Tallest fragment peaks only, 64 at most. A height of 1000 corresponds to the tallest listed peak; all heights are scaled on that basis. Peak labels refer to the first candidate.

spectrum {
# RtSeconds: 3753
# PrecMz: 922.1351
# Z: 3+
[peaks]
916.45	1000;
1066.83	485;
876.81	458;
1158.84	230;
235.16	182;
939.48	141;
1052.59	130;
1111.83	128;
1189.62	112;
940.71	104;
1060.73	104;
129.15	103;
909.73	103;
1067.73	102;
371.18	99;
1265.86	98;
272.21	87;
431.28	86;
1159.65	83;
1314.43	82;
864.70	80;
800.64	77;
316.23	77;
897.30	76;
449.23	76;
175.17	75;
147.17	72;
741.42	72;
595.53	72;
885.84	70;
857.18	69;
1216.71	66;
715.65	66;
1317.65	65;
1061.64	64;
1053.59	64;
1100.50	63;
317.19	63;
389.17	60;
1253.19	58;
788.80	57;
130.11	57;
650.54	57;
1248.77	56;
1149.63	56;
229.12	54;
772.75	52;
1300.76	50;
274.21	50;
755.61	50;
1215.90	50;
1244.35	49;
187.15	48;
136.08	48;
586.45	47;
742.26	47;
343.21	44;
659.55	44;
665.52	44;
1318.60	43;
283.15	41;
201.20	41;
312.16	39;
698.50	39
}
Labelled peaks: prec-H2O+++ 916.45 | y24+++ 876.81 | y21++ 1158.84 | b2 235.16 | y8 939.48 | y9 1052.59 | y10 1189.62 | y19++ 1060.73 | y1-H2O 129.15 | y23++ 1265.86 | b4-H2O 431.28 | y24++ 1314.43 | b3-H2O 316.23 | b4 449.23 | y1 147.17 | y10++ 595.53 | b16++ 857.18 | y11 1317.65 | y9 isotope 1053.59 | b11 1100.50 | b23++ 1253.19 | y21-H2O++ 1149.63 | immonium Y 136.08 | y11 isotope 1318.60
Call: HPVDPVKANAAAYLQHLCFENEGIK [0.99]
PTMs: none
Elemental formula: C124H190N34O36S
Monoisotopic mass: 2763.3803 Da
Precursor mass error: +1.2 ppm
Explained intensity: 54%
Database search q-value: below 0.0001
Protein: Splicing regulator ARVCF (Arvcf, P98203)
Neutral mass: 2763.383 Da
Order not fixed by the main ion series: V3-D4, P5-V6, K7-A11, A12-L14, C18-G23

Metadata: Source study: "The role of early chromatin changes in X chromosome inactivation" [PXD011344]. Sample organism: Mus musculus. Sample details: strain: TX1072 female embryonic stem cell line or derived clone; material: embryonic stem cell nuclear extract; extract: anti-FLAG immunoprecipitation, on-bead digest. The proteins had been digested by trypsin. Fragmentation: HCD; instrument: Orbitrap Fusion. Fragment tolerance: 0.5 m/z.